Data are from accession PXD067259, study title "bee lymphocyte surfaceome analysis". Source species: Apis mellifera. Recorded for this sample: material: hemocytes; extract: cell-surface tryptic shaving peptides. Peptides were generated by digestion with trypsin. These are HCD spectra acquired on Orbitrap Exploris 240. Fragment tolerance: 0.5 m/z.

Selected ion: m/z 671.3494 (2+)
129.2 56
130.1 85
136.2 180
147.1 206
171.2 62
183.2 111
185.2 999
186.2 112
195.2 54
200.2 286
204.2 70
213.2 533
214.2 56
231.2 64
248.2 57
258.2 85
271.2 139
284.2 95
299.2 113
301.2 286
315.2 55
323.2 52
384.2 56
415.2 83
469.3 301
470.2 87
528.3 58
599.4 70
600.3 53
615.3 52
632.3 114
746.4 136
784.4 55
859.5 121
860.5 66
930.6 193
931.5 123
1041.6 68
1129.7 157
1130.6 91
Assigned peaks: 185.2 = a2, 213.2 = b2, 469.3 = y4, 147.1 = y1, 930.6 = y8, 136.2 = imm(Y), 1129.7 = y10, 746.4 = y6, 931.5 = y8 isotope, 859.5 = y7, 632.3 = y5, 284.2 = b3, 1130.6 = y10 isotope, 470.2 = y4 isotope, 130.1 = y1-NH3, 258.2 = y2-NH3, 1041.6 = y9-NH3, 860.5 = y7 isotope, 384.2 = a4, 129.2 = y1-H2O, 315.2 = y3-NH3, 195.2 = b2-H2O, 615.3 = y5-NH3
Leading candidate: LVAQALNYHGQQ
Reliability: 99%
Modifications: none; Molecular formula: C59H92N18O18; Theoretical neutral mass: 1340.6837 Da; Precursor mass error: +0.4 ppm; Explained intensity: 69%; Bonds covered: 8 of 11; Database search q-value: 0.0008; From protein: Tetratricopeptide repeat protein 14 homolog isoform X1 (LOC726093, A0A7M7IQK5); Protein's organism: Apis mellifera; Stretches of unproven order: L1-V2, H9-Q11